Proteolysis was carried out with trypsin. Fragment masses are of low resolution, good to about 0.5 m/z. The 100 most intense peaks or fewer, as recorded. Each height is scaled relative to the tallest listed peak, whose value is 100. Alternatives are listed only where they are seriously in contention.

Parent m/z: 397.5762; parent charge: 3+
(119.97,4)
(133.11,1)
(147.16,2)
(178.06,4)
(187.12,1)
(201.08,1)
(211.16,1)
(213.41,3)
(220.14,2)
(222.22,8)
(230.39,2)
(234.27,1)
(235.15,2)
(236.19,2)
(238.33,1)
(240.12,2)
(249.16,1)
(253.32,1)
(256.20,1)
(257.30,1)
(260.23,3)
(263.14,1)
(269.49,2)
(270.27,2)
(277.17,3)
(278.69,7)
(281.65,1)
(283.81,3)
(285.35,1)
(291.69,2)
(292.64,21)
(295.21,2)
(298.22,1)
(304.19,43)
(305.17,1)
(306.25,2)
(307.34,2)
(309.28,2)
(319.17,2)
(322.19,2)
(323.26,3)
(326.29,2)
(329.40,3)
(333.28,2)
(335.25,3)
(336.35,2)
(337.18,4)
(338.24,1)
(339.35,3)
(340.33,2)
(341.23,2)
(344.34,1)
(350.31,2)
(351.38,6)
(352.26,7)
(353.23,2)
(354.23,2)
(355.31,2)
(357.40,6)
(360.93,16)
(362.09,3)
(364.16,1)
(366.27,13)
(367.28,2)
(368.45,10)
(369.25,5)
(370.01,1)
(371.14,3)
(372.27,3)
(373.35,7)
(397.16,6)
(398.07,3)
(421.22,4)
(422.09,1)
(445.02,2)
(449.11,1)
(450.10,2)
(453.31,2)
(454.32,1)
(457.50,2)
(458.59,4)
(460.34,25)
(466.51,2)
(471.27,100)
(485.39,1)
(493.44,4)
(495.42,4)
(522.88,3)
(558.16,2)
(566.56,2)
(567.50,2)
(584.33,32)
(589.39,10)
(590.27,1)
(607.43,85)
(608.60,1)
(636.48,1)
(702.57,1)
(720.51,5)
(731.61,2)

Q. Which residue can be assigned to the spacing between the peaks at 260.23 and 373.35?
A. The spacing comes out at 113.12. That corresponds to leucine or isoleucine (L/I), residue mass 113.08.

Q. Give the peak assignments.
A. 147.16 = y1 +K, 260.23 = y2 +L, 373.35 = y3 +L, 460.34 = y4 +S, 607.43 = y5 +F, 304.19 = y5^2, 720.51 = y6 +I, 360.93 = y6^2, 372.27 = b3 +KQD, 471.27 = b4 +V, 584.33 = b5 +I, 292.64 = b5^2, 366.27 = b6^2 +F, 589.39 = y5-18, 354.23 = b3-18, 590.27 = y5-18 isotope, 608.60 = y5 isotope

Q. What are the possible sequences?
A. {"KQDVIFSLLK": 0.99}

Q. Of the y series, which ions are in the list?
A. y1, y2, y3, y4, y5 and y6.